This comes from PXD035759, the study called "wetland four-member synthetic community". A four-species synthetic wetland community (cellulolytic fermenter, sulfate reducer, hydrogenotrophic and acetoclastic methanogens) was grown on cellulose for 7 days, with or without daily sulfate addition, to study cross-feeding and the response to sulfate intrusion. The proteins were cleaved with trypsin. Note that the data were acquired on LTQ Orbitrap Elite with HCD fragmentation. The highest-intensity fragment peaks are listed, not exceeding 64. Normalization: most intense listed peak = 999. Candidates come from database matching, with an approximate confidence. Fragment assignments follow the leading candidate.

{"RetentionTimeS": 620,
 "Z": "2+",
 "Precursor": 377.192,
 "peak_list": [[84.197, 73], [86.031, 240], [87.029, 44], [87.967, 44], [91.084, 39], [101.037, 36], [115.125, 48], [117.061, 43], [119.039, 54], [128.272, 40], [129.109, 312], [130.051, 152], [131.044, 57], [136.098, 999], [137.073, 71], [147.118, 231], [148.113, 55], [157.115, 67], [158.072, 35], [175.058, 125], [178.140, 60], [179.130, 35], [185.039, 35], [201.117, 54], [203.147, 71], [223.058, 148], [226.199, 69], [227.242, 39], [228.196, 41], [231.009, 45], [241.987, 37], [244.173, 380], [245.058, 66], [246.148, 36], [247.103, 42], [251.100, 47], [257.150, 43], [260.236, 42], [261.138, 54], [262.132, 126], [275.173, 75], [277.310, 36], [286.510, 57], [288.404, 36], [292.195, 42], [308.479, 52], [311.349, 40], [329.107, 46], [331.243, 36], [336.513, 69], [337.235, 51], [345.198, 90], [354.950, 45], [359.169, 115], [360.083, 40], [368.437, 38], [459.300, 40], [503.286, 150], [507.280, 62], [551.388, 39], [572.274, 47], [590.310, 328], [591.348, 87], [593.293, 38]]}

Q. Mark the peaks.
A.
ion	m/z
y1+	147.118
y2+	244.173
b2+	251.100
y5+	503.286
y6+	590.310

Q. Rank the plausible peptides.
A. YSGTTPK (98%)

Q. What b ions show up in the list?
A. b2.

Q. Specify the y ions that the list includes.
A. y1, y2, y5 and y6.

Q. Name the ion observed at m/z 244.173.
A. m/z 244.173 = y2+; the last 2 residues (PK), charge 1+.

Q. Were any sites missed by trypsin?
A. No.